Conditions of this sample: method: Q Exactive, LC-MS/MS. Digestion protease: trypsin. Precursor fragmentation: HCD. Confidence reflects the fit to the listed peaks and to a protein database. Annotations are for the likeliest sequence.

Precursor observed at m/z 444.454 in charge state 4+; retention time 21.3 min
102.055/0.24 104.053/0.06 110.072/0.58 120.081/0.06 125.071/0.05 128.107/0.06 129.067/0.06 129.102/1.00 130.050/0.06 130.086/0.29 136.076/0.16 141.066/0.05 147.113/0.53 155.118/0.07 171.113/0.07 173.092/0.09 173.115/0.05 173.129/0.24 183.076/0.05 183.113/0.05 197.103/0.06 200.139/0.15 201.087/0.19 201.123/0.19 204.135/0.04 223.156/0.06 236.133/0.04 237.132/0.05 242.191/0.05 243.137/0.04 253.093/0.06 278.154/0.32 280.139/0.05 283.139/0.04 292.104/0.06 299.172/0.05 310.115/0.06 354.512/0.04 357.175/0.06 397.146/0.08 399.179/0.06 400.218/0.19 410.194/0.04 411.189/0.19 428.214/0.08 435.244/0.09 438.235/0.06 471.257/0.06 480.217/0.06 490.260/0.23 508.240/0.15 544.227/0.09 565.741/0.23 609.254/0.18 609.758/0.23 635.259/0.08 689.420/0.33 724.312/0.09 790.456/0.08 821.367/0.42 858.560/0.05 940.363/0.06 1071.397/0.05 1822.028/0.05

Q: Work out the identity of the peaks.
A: y1 = 147.11, y2 = 278.15, y4 = 508.24, y6 = 724.31, y7 = 821.37, y7^2 = 411.19, y10^2 = 565.74, y11^2 = 609.25, b2 = 200.14, b4 = 400.22, b5 = 471.26, b5^2 = 236.13, y1-H2O = 129.10, y1-NH3 = 130.09, b2-NH3 = 183.11, AE-CO internal = 173.09, AE-H2O internal = 183.08, AE internal = 201.09, DH internal = 253.09, GDH internal = 310.12, SGDH internal = 397.15, PTDTE internal = 544.23, Imm-E = 102.06, Imm-M = 104.05, Imm-H = 110.07, y11^2 M+1 = 609.76

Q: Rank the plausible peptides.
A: AKAEASSGDHPTDTEMK
Probability: 99%
Competing matches: n/a

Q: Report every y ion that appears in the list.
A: y1, y2, y4, y6, y7, y10 and y11.

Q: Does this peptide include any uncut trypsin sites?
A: No cut occurred after K2, so the count is 1.

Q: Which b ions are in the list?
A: b2, b4 and b5.